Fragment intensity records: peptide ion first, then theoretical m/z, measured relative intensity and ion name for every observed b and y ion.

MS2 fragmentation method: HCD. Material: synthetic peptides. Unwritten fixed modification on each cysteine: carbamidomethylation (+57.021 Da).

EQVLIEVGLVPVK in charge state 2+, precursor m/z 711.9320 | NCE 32
* 147.1128/18 [y1]
* 246.1812/5 [y2]
* 258.1085/49 [b2]
* 343.2340/100 [y3]
* 357.1768/28 [b3]
* 442.3024/14 [y4]
* 470.2609/9 [b4]
* 583.3450/4 [b5]
* 612.4079/27 [y6]
* 711.4763/25 [y7]
* 840.5189/50 [y8]
* 868.4775/3 [b8]
* 953.6030/47 [y9]
* 1066.6870/37 [y10]
* 1165.7555/21 [y11]

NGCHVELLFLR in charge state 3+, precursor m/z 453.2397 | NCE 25
* 172.0717/2 [b2]
* 175.1190/8 [y1]
* 218.1394/10 [y3(2+)]
* 274.6814/10 [y4(2+)]
* 288.2030/22 [y2]
* 331.2234/1 [y5(2+)]
* 349.1398/2 [b6(2+)]
* 405.6818/1 [b7(2+)]
* 435.2714/100 [y3]
* 469.1612/4 [b4]
* 548.3555/46 [y4]
* 568.2296/1 [b5]
* 593.8237/13 [y9(2+)]
* 622.3344/41 [y10(2+)]
* 661.4396/18 [y5]
* 697.2722/14 [b6]
* 790.4822/10 [y6]
* 810.3563/19 [b7]
* 889.5505/6 [y7]
* 923.4404/2 [b8]
* 1026.6095/1 [y8]

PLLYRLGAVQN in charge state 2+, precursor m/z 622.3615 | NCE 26
* 133.0608/17 [y1]
* 211.1441/69 [b2]
* 261.1194/33 [y2]
* 324.2282/23 [b3]
* 360.1878/8 [y3]
* 431.2249/3 [y4]
* 442.7713/12 [b8(2+)]
* 487.2915/4 [b4]
* 492.3055/24 [b9(2+)]
* 556.3348/59 [b10(2+)]
* 601.3304/6 [y6]
* 643.3926/16 [b5]
* 756.4767/10 [b6]
* 757.4315/13 [y7]
* 813.4981/14 [b7]
* 884.5353/37 [b8]
* 920.4948/49 [y8]
* 983.6036/99 [b9]
* 1033.5789/100 [y9]
* 1111.6622/21 [b10]
* 1146.6630/25 [y10]

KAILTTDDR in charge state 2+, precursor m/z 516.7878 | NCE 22
* 175.1190/17 [y1]
* 200.1394/15 [b2]
* 290.1459/100 [y2]
* 313.2234/17 [b3]
* 405.1729/2 [y3]
* 417.2218/2 [y7(2+)]
* 426.3075/20 [b4]
* 506.2205/11 [y4]
* 527.3552/6 [b5]
* 607.2682/30 [y5]
* 720.3522/28 [y6]
* 743.4298/61 [b7]
* 833.4363/30 [y7]
* 858.4567/9 [b8]
* 904.4734/38 [y8]